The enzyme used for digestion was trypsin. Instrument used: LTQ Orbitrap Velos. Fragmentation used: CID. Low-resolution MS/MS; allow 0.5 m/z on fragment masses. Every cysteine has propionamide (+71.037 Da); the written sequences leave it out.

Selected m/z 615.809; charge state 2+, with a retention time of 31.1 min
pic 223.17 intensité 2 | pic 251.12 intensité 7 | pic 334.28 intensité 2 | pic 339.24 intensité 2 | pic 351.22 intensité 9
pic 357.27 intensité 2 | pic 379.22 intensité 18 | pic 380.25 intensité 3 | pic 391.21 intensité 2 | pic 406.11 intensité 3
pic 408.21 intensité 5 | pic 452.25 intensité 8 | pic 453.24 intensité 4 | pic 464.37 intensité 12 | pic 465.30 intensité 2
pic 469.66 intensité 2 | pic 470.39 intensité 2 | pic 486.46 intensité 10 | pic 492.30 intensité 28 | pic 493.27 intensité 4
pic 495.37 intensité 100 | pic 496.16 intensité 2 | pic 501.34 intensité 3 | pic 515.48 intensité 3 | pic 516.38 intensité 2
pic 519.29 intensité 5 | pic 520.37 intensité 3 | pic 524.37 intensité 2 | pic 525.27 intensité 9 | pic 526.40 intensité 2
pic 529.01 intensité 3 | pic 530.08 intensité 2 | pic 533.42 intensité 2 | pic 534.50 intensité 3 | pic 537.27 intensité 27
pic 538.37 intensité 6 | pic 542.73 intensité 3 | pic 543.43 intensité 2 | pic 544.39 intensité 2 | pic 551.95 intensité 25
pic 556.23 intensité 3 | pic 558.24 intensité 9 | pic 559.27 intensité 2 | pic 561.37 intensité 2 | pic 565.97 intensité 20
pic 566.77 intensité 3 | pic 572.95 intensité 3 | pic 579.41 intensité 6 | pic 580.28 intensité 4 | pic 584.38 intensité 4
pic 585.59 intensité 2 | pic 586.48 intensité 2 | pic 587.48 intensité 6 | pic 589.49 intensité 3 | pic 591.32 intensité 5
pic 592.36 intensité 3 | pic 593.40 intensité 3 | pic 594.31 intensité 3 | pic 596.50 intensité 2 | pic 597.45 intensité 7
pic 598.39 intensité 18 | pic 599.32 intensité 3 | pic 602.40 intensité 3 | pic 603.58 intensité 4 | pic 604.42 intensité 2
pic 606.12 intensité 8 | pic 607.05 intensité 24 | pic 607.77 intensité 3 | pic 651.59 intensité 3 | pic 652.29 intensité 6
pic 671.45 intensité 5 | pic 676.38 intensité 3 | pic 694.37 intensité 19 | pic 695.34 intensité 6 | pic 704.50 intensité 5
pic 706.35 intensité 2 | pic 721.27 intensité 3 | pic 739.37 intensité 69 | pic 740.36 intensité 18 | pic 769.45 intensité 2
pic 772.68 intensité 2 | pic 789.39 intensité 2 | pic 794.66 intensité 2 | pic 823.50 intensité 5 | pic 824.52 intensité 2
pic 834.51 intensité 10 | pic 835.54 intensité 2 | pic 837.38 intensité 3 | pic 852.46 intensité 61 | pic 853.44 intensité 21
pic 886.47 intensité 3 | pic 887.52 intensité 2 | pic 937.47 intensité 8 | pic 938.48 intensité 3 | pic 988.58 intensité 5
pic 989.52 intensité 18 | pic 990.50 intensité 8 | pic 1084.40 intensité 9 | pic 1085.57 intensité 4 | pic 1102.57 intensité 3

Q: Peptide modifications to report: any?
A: The answer is no.

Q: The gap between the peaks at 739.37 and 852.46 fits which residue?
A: Gap of 113.09 observed, consistent with residue mass 113.08 for leucine or isoleucine (L/I).

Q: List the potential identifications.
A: GAIHLSDENFK (99%)

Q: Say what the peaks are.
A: y3 = 408.21; y4 = 537.27; y5 = 652.29; y6 = 739.37; y7 = 852.46; y8 = 989.52; y8 2+ = 495.37; y9 = 1102.57; y9 2+ = 551.95; b4 = 379.22; b5 = 492.30; b6 = 579.41; b7 = 694.37; b8 = 823.50; b9 = 937.47; b10 = 1084.40; y4-H2O = 519.29; y6-H2O = 721.27; y7-H2O = 834.51; y8-H2O 2+ = 486.46; b6-H2O = 561.37; b7-H2O = 676.38; a4 = 351.22; precursor-H2O 2+ = 607.05; b4 isotope = 380.25; b5 isotope = 493.27; y4 isotope = 538.37; b7 isotope = 695.34; y6 isotope = 740.36; b8 isotope = 824.52; y7-H2O isotope = 835.54; y7 isotope = 853.44; b9 isotope = 938.48; y8 isotope = 990.50